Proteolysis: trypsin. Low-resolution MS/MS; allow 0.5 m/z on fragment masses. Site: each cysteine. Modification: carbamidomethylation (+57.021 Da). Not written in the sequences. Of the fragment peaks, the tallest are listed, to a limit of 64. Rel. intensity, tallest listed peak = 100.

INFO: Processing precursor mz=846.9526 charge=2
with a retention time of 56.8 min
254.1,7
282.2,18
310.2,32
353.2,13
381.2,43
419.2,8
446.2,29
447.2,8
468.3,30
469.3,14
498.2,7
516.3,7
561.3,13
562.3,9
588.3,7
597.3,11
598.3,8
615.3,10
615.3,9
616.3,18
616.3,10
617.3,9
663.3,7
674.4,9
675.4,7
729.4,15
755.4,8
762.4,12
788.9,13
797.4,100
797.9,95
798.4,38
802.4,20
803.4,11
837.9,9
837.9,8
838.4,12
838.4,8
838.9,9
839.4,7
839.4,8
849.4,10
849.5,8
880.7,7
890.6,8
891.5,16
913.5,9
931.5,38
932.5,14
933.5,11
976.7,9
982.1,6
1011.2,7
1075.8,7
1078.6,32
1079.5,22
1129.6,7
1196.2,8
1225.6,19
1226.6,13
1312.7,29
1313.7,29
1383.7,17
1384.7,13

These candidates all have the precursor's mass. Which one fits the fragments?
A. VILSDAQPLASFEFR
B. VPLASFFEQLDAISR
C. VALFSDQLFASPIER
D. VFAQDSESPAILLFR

Answer: B (VPLASFFEQLDAISR).

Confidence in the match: 99%
What each peak is:
m/z 282.2: a(3)+
m/z 310.2: b(3)+
m/z 353.2: a(4)+
m/z 381.2: b(4)+
m/z 446.2: y(4)+
m/z 447.2: y(4)+ iso1
m/z 468.3: b(5)+
m/z 561.3: y(5)+
m/z 597.3: b(6)-H2O+
m/z 615.3: b(6)+
m/z 674.4: y(6)+
m/z 762.4: b(7)+
m/z 797.4: y(14)++
m/z 802.4: y(7)+
m/z 803.4: y(7)+ iso1
m/z 837.9: precursor-H2O++
m/z 891.5: b(8)+
m/z 913.5: y(8)-H2O+
m/z 931.5: y(8)+
m/z 932.5: y(8)+ iso1
m/z 1078.6: y(9)+
m/z 1079.5: y(9)+ iso1
m/z 1225.6: y(10)+
m/z 1226.6: y(10)+ iso1
m/z 1312.7: y(11)+
m/z 1313.7: y(11)+ iso1
m/z 1383.7: y(12)+
m/z 1384.7: y(12)+ iso1